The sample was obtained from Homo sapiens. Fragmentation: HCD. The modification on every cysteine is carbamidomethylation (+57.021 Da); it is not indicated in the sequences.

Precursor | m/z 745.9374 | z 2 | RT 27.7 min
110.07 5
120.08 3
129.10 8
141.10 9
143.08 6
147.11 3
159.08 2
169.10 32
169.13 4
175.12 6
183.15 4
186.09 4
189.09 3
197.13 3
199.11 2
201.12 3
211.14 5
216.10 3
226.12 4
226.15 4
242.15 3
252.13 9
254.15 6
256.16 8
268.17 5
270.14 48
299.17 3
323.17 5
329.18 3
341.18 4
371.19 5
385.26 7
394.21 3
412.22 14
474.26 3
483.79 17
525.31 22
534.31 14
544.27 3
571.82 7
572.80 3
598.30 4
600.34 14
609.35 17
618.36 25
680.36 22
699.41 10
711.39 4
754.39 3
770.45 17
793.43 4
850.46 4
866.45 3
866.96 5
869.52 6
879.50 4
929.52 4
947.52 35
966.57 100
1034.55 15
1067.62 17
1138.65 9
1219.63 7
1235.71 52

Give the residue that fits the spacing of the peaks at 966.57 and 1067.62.
A gap of 101.05 fits threonine (T), residue mass 101.05.

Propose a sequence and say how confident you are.
AAIPATPVAVSQPIR
Estimated probability: 0.99
Alternatives: none

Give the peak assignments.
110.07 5 ?
120.08 3 ?
129.10 8 ?
141.10 9 internal-PA-CO
143.08 6 b2
147.11 3 ?
159.08 2 ?
169.10 32 internal-PA
169.13 4 internal-PV-CO
175.12 6 y1
183.15 4 internal-IP-CO
186.09 4 ?
189.09 3 ?
197.13 3 internal-PV
199.11 2 internal-TP
201.12 3 ?
211.14 5 internal-IP
216.10 3 internal-SQ
226.12 4 internal-QP
226.15 4 ?
242.15 3 ?
252.13 9 internal-PAT-H2O
254.15 6 ?
256.16 8 b3
268.17 5 internal-PVA
270.14 48 internal-PAT
299.17 3 ?
323.17 5 ?
329.18 3 ?
341.18 4 ?
371.19 5 ?
385.26 7 y3
394.21 3 ?
412.22 14 internal-VSQP
474.26 3 ?
483.79 17 y9++
525.31 22 b6
534.31 14 y10++
544.27 3 ?
571.82 7 ?
572.80 3 ?
598.30 4 ?
600.34 14 y5
609.35 17 y12-H2O++
618.36 25 y12++
680.36 22 ?
699.41 10 y6
711.39 4 ?
754.39 3 ?
770.45 17 y7
793.43 4 ?
850.46 4 ?
866.45 3 ?
866.96 5 ?
869.52 6 y8
879.50 4 ?
929.52 4 ?
947.52 35 ?
966.57 100 y9
1034.55 15 ?
1067.62 17 y10
1138.65 9 y11
1219.63 7 ?
1235.71 52 y12